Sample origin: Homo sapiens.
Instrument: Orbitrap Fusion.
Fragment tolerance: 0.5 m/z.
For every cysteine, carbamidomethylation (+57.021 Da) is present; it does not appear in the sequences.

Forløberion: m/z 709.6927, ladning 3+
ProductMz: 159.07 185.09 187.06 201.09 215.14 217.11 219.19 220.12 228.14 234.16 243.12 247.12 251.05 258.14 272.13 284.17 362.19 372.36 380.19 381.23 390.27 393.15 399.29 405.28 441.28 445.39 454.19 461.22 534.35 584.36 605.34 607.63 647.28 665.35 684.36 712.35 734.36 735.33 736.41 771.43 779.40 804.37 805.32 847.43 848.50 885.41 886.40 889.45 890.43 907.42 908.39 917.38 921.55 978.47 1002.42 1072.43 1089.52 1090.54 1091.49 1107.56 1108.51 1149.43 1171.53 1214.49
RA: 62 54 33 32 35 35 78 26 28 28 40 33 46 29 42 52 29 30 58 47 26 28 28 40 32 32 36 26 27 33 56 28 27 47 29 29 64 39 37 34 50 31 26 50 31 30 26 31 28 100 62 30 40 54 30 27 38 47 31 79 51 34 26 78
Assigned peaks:
* 405.28 = y3 +HLK[+8.0142]
* 534.35 = y4 +E
* 605.34 = y5 +A
* 734.36 = y6 +E
* 847.43 = y7 +L
* 978.47 = y8 +M
* 1107.56 = y9 +E
* 243.12 = b2 +EL
* 380.19 = b3 +H
* 665.35 = b6 +VGE
* 779.40 = b7 +N
* 390.27 = b7²⁺
* 907.42 = b8 +Q
* 454.19 = b8²⁺
* 362.19 = b3-H2O
* 461.22 = b4-H2O
* 647.28 = b6-H2O
* 889.45 = b8-H2O
* 1002.42 = b9-H2O
* 215.14 = a2
* 735.33 = y6 isotope
* 848.50 = y7 isotope
* 908.39 = b8 isotope
* 1108.51 = y9 isotope
Top hit: ELHVGENQIEMLEAEHLK[+8.0142] (confidence 0.99)
Modified residues: a heavy SILAC label on K18 | Chemical formula: C85[13C]6H147N23[15N]2O31S | Source protein: Leucine-rich repeat-containing protein 40 (LRRC40, Q9H9A6) | Protein positions: 269-286 | Protein's organism: Homo sapiens | Observed mass: 2126.056 Da